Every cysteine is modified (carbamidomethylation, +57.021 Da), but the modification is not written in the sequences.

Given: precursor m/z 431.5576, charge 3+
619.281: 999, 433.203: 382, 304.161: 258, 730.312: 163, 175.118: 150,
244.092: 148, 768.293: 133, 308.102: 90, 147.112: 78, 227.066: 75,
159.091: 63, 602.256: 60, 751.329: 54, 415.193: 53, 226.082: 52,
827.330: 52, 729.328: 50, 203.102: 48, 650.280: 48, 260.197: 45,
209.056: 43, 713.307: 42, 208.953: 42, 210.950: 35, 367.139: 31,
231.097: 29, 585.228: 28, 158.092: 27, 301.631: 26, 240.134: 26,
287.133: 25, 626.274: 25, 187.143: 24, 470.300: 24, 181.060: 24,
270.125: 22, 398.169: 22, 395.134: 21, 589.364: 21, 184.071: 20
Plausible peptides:
1. TEKEESTEVLK, very likely, 90%
Mods: none
Monoisotopic mass: 1291.6507 Da
Mass error: +0.2 ppm
Intensity explained: 7%
Bond coverage: 4 of 10
Species: Homo sapiens
Neutral mass: 1291.651 Da
Residues the ladder does not order: T1-E2, K3-S6, T7-V9
Interpreted peaks: 147.112 (y(1)), 203.102 (a(2)), 260.197 (y(2)), 231.097 (b(2)), 470.300 (y(4)-H2O), 589.364 (y(5))

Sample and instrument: Source species: Homo sapiens. Sample details: material: kidney glomeruli (laser-microdissected, FFPE biopsy); clinical group: membranous nephropathy. The sample was digested using trypsin. Tandem mass spectra were obtained on Q Exactive.